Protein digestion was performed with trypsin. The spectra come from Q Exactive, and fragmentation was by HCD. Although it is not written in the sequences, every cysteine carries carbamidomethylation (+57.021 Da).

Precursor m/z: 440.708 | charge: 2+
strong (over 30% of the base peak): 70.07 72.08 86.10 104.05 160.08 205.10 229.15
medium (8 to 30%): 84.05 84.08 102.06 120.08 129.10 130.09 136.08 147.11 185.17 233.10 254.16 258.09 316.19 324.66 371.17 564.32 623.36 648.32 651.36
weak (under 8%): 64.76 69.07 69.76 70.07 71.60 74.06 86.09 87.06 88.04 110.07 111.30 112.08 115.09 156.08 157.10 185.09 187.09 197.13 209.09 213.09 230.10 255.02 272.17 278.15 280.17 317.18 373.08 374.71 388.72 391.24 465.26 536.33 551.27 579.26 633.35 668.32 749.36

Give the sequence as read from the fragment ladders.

A neutral mass of 879.401 Da follows from the precursor at m/z 440.708 with charge 2+.

From a start of water plus a proton (19.018), the y ions read from the C-terminal end:
y1 147.11: +128.09 = K
y2 278.15: +131.04 = M
y3 391.24: +113.09 = L/I
y4 551.27: +160.03 = C(+57.02)
y5 648.32: +97.05 = P
y6 749.36: +101.04 = T
From: last y ion; to: whole peptide (MH+); difference: 131.05 = M

The spectrum is assigned to MTPCLMK, calculated mass 879.402 Da. Caveat: nothing in these steps tells L from I.

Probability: 99%
Peaks accounted for: 147.11 -> y1, 278.15 -> y2, 391.24 -> y3, 551.27 -> y4, 648.32 -> y5, 324.66 -> y5^2, 749.36 -> y6, 233.10 -> b2, 129.10 -> y1-H2O, 130.09 -> y1-NH3, 205.10 -> a2, 230.10 -> PC-CO internal, 258.09 -> PC internal, 371.17 -> PCL internal, 70.07 -> Imm-P, 74.06 -> Imm-T, 84.08 -> Imm-K-NH3, 86.10 -> Imm-L/I, 104.05 -> Imm-M